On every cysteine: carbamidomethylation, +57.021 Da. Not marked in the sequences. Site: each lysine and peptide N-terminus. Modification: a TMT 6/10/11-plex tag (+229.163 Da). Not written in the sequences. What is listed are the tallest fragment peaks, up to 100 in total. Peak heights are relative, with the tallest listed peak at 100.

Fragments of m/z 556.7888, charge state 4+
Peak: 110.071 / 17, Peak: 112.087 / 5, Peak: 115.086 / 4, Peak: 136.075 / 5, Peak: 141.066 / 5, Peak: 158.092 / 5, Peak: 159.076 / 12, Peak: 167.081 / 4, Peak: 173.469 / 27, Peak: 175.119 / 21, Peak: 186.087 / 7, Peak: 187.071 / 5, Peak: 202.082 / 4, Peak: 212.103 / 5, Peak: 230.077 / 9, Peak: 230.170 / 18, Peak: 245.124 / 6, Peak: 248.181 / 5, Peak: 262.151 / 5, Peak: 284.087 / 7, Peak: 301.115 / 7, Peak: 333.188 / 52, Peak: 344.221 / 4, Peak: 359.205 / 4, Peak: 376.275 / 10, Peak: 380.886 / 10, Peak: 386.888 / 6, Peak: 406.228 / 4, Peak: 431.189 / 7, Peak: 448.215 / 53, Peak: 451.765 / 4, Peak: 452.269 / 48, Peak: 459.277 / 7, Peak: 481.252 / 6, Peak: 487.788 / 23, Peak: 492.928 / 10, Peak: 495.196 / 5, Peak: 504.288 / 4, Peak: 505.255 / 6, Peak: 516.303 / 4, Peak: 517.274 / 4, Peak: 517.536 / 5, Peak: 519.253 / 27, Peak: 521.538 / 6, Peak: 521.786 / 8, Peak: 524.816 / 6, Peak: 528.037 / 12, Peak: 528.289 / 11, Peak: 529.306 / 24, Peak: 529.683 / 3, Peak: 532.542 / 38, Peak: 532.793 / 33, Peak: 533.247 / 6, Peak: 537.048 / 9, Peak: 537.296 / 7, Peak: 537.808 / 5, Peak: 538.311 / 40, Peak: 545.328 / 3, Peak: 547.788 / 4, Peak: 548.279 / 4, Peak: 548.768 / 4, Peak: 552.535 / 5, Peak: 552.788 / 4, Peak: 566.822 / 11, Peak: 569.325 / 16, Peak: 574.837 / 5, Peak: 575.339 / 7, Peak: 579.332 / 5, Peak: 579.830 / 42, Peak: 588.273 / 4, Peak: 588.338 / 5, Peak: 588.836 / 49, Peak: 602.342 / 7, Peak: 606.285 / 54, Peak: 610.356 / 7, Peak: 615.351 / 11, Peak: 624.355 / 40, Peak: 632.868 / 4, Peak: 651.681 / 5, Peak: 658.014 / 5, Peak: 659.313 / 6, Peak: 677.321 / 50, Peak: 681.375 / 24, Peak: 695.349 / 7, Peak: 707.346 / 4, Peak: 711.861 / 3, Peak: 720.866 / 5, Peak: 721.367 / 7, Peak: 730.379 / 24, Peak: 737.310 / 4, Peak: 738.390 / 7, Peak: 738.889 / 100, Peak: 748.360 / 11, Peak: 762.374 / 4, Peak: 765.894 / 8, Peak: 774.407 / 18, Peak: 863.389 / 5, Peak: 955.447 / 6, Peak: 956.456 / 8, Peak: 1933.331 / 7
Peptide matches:
1) NKSDATTANDAASAN[Deamidated]ASR 99%
Modifications: deamidation on N15 | Formula: C83[13C]8H152N26[15N]2O36 | Error: +5.7 ppm | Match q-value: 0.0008 | Protein: RNA polymerase II degradation factor 1 (CTHT_0035110, G0S6P4) | Location: 127-144 | Organism: Chaetomium thermophilum | Observed mass: 2223.126 Da
Peak assignments:
* 112.087 = immonium R-NH3
* 141.066 = internal AS-H2O
* 158.092 = y1-NH3+
* 159.076 = internal AS
* 175.119 = y1+
* 186.087 = internal AN
* 187.071 = internal DA
* 202.082 = internal ND-CO
* 230.077 = internal ND
* 230.170 = whole tag
* 245.124 = y2-NH3+
* 262.151 = y2+
* 301.115 = internal AND
* 333.188 = y3+
* 431.189 = y4-NH3+
* 448.215 = y4+
* 452.269 = b4++
* 487.788 = b5++
* 519.253 = y5+
* 529.306 = b6-H2O++
* 538.311 = b6++
* 552.535 = prec-NH3++++
* 552.788 = prec-NH3++++ 13C
* 579.830 = b7-H2O++
* 588.273 = y6-H2O+
* 588.836 = b7++
* 606.285 = y6+
* 615.351 = b8-H2O++
* 624.355 = b8++
* 659.313 = y7-H2O+
* 677.321 = y7+
* 681.375 = b9++
* 730.379 = b10-NH3++
* 738.889 = b10++
* 748.360 = y8+
* 765.894 = b11-NH3++
* 774.407 = b11++
* 863.389 = y9+

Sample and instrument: The sample was prepared from Thermochaetoides thermophila. Sample details: strain: CGMCC 3.17990; material: mycelium; medium: CCM medium; time: 3 days growth; temperature: 30, 50 and 55 °C mixed in one TMT set; fraction: 3. Digestion: trypsin. These are HCD spectra acquired on Q Exactive Plus.